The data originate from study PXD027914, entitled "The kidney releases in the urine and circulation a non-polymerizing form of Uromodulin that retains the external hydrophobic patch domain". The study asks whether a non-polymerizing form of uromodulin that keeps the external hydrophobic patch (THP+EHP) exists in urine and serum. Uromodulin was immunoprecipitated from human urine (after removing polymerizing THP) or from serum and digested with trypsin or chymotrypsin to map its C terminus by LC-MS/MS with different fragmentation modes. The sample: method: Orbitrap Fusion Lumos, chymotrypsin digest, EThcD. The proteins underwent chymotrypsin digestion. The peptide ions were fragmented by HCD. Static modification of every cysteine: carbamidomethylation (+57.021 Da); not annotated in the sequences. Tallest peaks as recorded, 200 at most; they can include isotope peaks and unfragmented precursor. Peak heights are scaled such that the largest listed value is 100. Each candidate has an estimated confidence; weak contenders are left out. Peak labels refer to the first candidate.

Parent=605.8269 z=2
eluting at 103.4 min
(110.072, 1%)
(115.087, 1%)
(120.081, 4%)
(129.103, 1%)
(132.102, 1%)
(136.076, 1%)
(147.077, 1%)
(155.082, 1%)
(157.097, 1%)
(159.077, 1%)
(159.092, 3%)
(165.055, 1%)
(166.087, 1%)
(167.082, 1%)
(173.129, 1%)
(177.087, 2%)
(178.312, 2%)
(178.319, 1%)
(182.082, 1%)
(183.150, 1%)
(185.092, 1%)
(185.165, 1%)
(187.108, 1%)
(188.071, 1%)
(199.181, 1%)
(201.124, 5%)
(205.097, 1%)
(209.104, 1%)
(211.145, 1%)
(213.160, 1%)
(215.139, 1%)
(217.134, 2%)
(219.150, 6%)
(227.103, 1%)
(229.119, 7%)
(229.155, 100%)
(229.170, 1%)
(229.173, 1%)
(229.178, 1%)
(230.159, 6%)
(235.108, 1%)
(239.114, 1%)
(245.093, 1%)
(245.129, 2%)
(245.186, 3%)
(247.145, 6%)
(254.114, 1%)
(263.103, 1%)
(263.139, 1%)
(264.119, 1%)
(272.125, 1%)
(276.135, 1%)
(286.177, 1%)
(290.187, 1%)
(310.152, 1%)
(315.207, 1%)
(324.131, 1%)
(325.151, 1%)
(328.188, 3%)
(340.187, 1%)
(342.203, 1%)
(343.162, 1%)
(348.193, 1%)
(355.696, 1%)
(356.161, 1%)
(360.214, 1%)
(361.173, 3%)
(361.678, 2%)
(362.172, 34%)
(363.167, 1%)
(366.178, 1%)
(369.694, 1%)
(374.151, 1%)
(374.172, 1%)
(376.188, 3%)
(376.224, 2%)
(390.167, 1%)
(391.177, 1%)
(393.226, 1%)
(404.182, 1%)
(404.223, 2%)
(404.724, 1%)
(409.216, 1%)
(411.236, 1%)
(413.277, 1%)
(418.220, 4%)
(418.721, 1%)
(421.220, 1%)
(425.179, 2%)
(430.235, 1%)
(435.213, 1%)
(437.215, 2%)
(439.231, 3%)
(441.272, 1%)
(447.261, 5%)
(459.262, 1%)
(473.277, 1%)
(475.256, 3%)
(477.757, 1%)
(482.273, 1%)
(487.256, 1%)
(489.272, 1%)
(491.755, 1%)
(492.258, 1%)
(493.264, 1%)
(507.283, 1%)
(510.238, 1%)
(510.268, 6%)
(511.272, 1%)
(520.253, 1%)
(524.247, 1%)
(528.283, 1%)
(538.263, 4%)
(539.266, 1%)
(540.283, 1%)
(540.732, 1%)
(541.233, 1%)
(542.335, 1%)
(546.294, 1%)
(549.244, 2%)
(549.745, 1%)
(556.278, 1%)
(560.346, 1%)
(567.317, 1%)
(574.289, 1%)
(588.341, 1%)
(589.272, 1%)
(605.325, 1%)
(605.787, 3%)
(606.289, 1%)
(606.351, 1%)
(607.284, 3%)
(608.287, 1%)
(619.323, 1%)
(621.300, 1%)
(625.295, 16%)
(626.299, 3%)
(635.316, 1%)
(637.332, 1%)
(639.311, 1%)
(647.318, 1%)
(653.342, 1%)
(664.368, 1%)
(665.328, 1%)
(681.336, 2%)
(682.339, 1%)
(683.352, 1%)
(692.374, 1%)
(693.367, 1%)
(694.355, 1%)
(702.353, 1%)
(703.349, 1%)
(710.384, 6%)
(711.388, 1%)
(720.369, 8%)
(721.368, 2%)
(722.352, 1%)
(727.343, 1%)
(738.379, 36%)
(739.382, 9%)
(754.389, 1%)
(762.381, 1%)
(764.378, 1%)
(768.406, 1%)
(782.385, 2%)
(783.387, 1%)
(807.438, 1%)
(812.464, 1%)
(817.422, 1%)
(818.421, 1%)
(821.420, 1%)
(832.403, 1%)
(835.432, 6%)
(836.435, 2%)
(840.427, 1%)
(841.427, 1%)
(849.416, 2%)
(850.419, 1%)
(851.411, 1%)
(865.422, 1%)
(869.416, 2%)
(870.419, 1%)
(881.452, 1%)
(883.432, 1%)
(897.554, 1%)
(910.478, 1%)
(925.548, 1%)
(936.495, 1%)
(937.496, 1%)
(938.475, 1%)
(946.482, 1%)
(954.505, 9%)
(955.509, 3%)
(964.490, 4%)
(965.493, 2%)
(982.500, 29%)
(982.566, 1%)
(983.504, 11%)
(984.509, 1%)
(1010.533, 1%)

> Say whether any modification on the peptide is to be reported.
Nope.

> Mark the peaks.
132.102	y1 +L
229.155	y2 +P
376.224	y3 +F
473.277	y4 +P
1010.533	y9
201.124	b2 +TV
439.231	b4 +TH
510.268	b5 +A
625.295	b6 +D
738.379	b7 +L
369.694	b7²⁺
835.432	b8 +P
418.220	b8²⁺
982.500	b9 +F
491.755	b9²⁺
540.283	b10²⁺ +P
211.145	y2-H2O
546.294	y10-H2O²⁺
421.220	b4-H2O
492.258	b5-H2O
720.369	b7-H2O
817.422	b8-H2O
409.216	b8-H2O²⁺
964.490	b9-H2O
173.129	a2
411.236	a4
482.273	a5
710.384	a7
807.438	a8
954.505	a9
209.104	internal-HA
217.134	internal-PF-CO
229.119	internal-DL
239.114	internal-TH
245.129	internal-PF
310.152	internal-THA
324.131	internal-HAD
425.179	internal-THAD
437.215	internal-HADL
110.072	imm(H)
120.081	imm(F)
418.721	b8²⁺ isotope
493.264	b5-H2O isotope
511.272	b5 isotope
626.299	b6 isotope
711.388	a7 isotope
721.368	b7-H2O isotope
739.382	b7 isotope
818.421	b8-H2O isotope
836.435	b8 isotope
955.509	a9 isotope
965.493	b9-H2O isotope
983.504	b9 isotope
984.509	b9 2nd isotope

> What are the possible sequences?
{"TVTHADLPFPL": "99%"}

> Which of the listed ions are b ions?
b2, b4, b5, b6, b7, b8, b9 and b10.